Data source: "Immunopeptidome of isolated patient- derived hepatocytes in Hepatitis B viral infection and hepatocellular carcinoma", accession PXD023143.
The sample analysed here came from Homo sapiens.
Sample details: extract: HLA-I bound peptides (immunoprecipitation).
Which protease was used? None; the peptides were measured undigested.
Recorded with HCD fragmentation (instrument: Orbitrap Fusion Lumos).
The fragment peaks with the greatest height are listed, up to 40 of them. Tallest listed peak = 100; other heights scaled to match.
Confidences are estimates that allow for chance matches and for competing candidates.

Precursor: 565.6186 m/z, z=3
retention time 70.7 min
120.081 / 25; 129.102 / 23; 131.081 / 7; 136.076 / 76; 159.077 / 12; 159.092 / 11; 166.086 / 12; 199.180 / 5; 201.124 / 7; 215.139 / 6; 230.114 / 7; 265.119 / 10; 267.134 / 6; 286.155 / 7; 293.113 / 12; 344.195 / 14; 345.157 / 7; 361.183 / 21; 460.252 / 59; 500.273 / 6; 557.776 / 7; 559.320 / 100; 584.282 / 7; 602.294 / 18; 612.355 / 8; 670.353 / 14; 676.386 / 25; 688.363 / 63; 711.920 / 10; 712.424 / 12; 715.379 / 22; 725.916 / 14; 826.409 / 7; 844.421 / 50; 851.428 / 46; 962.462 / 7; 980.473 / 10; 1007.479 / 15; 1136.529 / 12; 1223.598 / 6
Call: TGWKEIEYEVVRDA
Probability correct: 0.99
Lower-ranked matches: -
PTMs: none; Error: +1.7 ppm; Matched intensity: 75%; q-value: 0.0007; Order not fixed by the main ion series: T1-G2, K4-E5, R12-A14
Identified fragments: 131.08 a2, 136.08 immonium Y, 159.08 b2, 159.09 immonium W, 265.12 int EY-CO, 293.11 int EY, 345.16 b3, 361.18 y3, 460.25 y4, 500.27 int KEIE, 559.32 y5, 584.28 b5-H2O, 602.29 b5, 670.35 y6-H2O, 688.36 y6, 715.38 b6, 826.41 b7-H2O, 844.42 b7, 851.43 y7, 962.46 y8-H2O, 980.47 y8, 1007.48 b8, 1136.53 b9